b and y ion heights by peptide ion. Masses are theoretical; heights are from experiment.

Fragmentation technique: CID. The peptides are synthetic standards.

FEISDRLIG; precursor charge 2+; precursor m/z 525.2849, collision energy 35
189.1234 → 7 y2
277.1183 → 45 b2
387.2294 → 6 y7++
390.2024 → 12 b3
431.2269 → 18 b7++
451.7507 → 2 y8++
458.3085 → 2 y4
477.2344 → 3 b4
487.7689 → 100 b8++
573.3355 → 6 y5
660.3675 → 33 y6
748.3624 → 4 b6
773.4516 → 57 y7
861.4465 → 37 b7

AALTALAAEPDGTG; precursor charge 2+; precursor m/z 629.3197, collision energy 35
256.1656 → 1 b3
357.2133 → 4 b4
428.2504 → 22 b5
446.1881 → 64 y5
541.3344 → 94 b6
575.2308 → 78 y6
612.3715 → 40 b7
646.2679 → 28 y7
683.4086 → 90 b8
717.3050 → 100 y8
812.4512 → 67 b9
830.3890 → 9 y9
901.4261 → 5 y10
1002.4738 → 4 y11
1024.5310 → 2 b11
1081.5524 → 3 b12

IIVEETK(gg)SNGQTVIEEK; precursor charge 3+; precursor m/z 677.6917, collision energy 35
227.1754 → 12 b2
276.1554 → 1 y2
326.2438 → 4 b3
405.1980 → 3 y3
455.2864 → 2 b4
509.2642 → 2 y9++
518.2820 → 7 y4
552.7802 → 6 y10++
584.3290 → 4 b5
593.3091 → 1 b10++
617.3505 → 4 y5
657.3384 → 5 b11++
685.3767 → 1 b6
707.8622 → 2 b12++
718.3981 → 9 y6
724.3730 → 10 y12++
757.3965 → 2 b13++
788.8943 → 7 y13++
813.9385 → 2 b14++
846.4567 → 2 y7
853.4156 → 17 y14++
878.4598 → 1 b15++
903.4782 → 100 y8
927.5146 → 6 b7
959.4918 → 6 y16++
1014.5466 → 1 b8
1017.5211 → 1 y9
1104.5531 → 2 y10

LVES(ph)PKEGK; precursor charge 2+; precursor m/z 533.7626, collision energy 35
204.1343 → 79 y2
213.1598 → 44 b2
231.1396 → 1 y4++
279.6659 → 1 y5++
333.1768 → 21 y3
342.2024 → 18 b3
363.1651 → 7 y6++
367.6779 → 3 b6++
427.6864 → 48 y7++
432.1992 → 5 b7++
461.2718 → 8 y4
477.2206 → 100 y8++
509.2007 → 23 b4
558.3246 → 62 y5
725.3229 → 47 y6
734.3484 → 18 b6
854.3655 → 85 y7
863.3911 → 99 b7
920.4125 → 17 b8
953.4340 → 2 y8

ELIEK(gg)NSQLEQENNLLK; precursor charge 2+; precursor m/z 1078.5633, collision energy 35
356.2180 → 2 b3
373.2809 → 7 y3
485.2606 → 16 b4
487.3239 → 14 y4
550.8010 → 1 y9++
585.3117 → 2 b9++
601.3668 → 37 y5
614.8303 → 2 y10++
649.8329 → 3 b10++
658.3463 → 1 y11++
713.8622 → 6 b11++
715.3677 → 1 y12++
727.3985 → 21 b5
730.4094 → 39 y6
778.3835 → 2 b12++
835.4050 → 3 b13++
836.4366 → 40 y13++
841.4414 → 45 b6
858.4680 → 76 y7
892.4265 → 54 b14++
900.9579 → 46 y14++
928.4734 → 12 b7
948.9685 → 36 b15++
957.5000 → 61 y15++
987.5106 → 100 y8
1005.5106 → 17 b16++
1014.0420 → 16 y16++
1056.5320 → 24 b8
1100.5946 → 81 y9
1169.6161 → 26 b9
1228.6532 → 33 y10
1298.6587 → 39 b10
1315.6852 → 80 y11
1426.7173 → 11 b11
1429.7281 → 92 y12
1555.7599 → 11 b12
1669.8027 → 6 b13
1671.8661 → 16 y13
1783.8457 → 8 b14
1800.9087 → 7 y14
1896.9298 → 6 b15

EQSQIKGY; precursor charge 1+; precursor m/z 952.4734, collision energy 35
367.1976 → 74 y3
473.1991 → 22 b4
480.2816 → 39 y4
586.2831 → 100 b5
608.3402 → 9 y5
695.3723 → 56 y6
714.3781 → 19 b6
771.3995 → 98 b7
823.4308 → 26 y7

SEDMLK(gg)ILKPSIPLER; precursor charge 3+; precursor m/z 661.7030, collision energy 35
217.0819 → 2 b2
332.1089 → 4 b3
406.2372 → 13 y7++
463.1493 → 2 b4
470.2847 → 11 y8++
514.2984 → 8 y4
526.8268 → 2 y9++
576.2334 → 4 b5
583.3688 → 4 y10++
586.8208 → 17 b9++
627.3824 → 2 y5
635.3472 → 3 b10++
704.4377 → 11 y11++
714.4145 → 3 y6
735.4053 → 2 b12++
760.9798 → 5 y12++
811.4672 → 100 y7
818.3713 → 8 b6
826.5000 → 6 y13++
884.0135 → 15 y14++
931.4553 → 7 b7
939.5622 → 1 y8
1044.5394 → 43 b8
1172.6344 → 4 b9

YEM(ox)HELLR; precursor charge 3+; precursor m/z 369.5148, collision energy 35
175.1190 → 10 y1
201.1472 → 3 y3++
265.6685 → 31 y4++
288.2030 → 20 y2
289.1074 → 16 b4++
293.1132 → 24 b2
334.1979 → 14 y5++
353.6287 → 18 b5++
401.2871 → 22 y3
407.7156 → 100 y6++
410.1707 → 3 b6++
440.1486 → 13 b3
472.2369 → 50 y7++
530.3297 → 20 y4
577.2075 → 6 b4
667.3886 → 5 y5

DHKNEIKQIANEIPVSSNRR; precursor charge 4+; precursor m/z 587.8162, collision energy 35
253.0931 → 15 b2
381.1881 → 2 b3
431.2299 → 2 b11+++
433.2299 → 10 b7++
529.2911 → 7 y9++
532.2950 → 2 y4
553.8013 → 10 b9++
575.6637 → 32 y15+++
606.3232 → 5 b16+++
618.6779 → 2 y16+++
621.8311 → 54 y11++
624.2736 → 12 b5
656.6922 → 56 y17+++
678.3731 → 41 y12++
699.3906 → 100 y18+++
710.8626 → 5 b12++
725.3820 → 2 b19+++
737.3577 → 10 b6
742.4024 → 44 y13++
767.4046 → 2 b13++
806.4499 → 15 y14++
815.4482 → 5 y7
862.9919 → 2 y15++
865.4526 → 5 b7

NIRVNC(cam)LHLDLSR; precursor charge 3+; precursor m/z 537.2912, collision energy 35
175.1190 → 4 y1
228.1343 → 2 b2
245.6346 → 2 y4++
262.1510 → 2 y2
299.1770 → 3 b5++
370.7061 → 28 y6++
375.2350 → 38 y3
379.1923 → 14 b6++
384.2354 → 4 b3
427.2481 → 7 y7++
435.7343 → 5 b7++
483.3038 → 4 b4
490.2620 → 100 y4
504.2638 → 44 b8++
507.2635 → 14 y8++
560.8058 → 6 b9++
564.2849 → 3 y9++
597.3467 → 9 b5
603.3461 → 91 y5
613.8192 → 6 y10++
618.3193 → 42 b10++
674.8613 → 10 b11++
691.8697 → 7 y11++
718.3774 → 11 b12++
740.4050 → 58 y6
748.4117 → 4 y12++
757.3774 → 24 b6
853.4890 → 7 y7
870.4614 → 53 b7

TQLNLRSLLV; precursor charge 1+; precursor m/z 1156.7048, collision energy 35
343.1976 → 2 b3
457.2405 → 6 b4
570.3246 → 18 b5
587.3875 → 8 y5
700.4716 → 19 y6
726.4257 → 64 b6
813.4577 → 21 b7
814.5145 → 8 y7
926.5418 → 25 b8
927.5986 → 15 y8
1039.6259 → 100 b9
1055.6571 → 8 y9

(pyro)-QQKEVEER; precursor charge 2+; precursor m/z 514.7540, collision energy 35
175.1190 → 15 y1
240.0979 → 11 b2
304.1616 → 84 y2
368.1928 → 12 b3
395.2087 → 27 y6++
433.2041 → 58 y3
459.2380 → 1 y7++
497.2354 → 50 b4
532.2725 → 100 y4
596.3038 → 20 b5
661.3151 → 83 y5
725.3464 → 22 b6
789.4101 → 13 y6
854.3890 → 5 b7